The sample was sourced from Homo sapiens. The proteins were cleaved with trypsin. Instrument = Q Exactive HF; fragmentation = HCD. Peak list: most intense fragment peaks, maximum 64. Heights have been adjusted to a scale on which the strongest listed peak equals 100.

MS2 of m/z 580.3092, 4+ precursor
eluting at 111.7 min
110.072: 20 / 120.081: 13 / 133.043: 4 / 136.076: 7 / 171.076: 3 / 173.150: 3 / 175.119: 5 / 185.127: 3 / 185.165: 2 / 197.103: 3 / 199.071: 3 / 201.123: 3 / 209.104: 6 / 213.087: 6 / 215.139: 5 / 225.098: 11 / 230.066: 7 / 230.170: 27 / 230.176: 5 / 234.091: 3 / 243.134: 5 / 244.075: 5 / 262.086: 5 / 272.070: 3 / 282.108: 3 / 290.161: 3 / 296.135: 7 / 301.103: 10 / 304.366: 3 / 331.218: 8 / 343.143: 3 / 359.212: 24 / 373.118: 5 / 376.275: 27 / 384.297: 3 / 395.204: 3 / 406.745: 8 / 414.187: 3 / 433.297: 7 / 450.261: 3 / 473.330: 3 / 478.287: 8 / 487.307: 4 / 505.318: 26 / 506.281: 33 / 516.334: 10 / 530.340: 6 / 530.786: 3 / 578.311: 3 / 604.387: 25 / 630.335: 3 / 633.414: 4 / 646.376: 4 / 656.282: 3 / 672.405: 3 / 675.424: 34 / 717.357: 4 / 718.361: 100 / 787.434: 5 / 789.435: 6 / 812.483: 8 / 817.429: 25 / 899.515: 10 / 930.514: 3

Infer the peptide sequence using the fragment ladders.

The precursor appears at m/z 580.3092 with charge 4+; its neutral mass is 2317.208 Da.

y-ion series, C-terminus onward, starting at 19.018 (water plus a proton):
y1 376.275: +357.257 = K(+229.16)
y2 505.318: +129.043 = E
y3 604.387: +99.069 = V
y4 675.424: +71.037 = A
y5 812.483: +137.059 = H
y6 899.515: +87.032 = S
What remains between the final y ion and the whole peptide (MH+)? 1418.70 = a stretch that the mass alone does not identify

b series from the N-terminal end, starting value H+ (1.007):
b1 359.212: +358.205 = E with the terminal +229.16
b2 506.281: +147.069 = F
b4 718.361: +212.080 = a gap (could be D + P, in either order)
b5 817.429: +99.068 = V
b6 930.514: +113.085 = L/I

From b 930.514, y 899.515 and the neutral mass: 489.19 = a stretch that the mass alone does not identify

Reading, N- to C-terminus: [TMT6plex]-EF[212.080]VL[489.19]SHAVEK[TMT6plex] (unresolved stretches are given as masses). L stands for leucine or isoleucine, which have the same mass.

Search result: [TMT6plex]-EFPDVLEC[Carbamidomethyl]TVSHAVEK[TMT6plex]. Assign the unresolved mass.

The gap of 212.080 is PD, calculated 212.080.
The gap of 489.19 is EC[Carbamidomethyl]TV, calculated 489.189.
Peptide mass: 2317.203 Da (calculated).

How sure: secure, 99%
Peak assignments:
110.072 imm. H
120.081 imm. F
133.043 imm. C(cam)
197.103 int(SH-CO)
201.123 int(TV)
209.104 int(HA)
213.087 int(PD)
215.139 int(LE-CO)
225.098 int(SH)
230.170 cleaved tag
234.091 int(C[Carbamidomethyl]T-CO)
243.134 int(LE)
244.075 int(C[Carbamidomethyl]T-H2O)
262.086 int(C[Carbamidomethyl]T)
296.135 int(SHA)
331.218 a1
359.212 b1
376.275 y1
395.204 int(VSHA)
406.745 y5 2+
450.261 y6 2+
478.287 a2
487.307 y2-H2O
505.318 y2
506.281 b2
604.387 y3
630.335 y9 2+
675.424 y4
718.361 b4
789.435 a5
812.483 y5
817.429 b5
899.515 y6
930.514 b6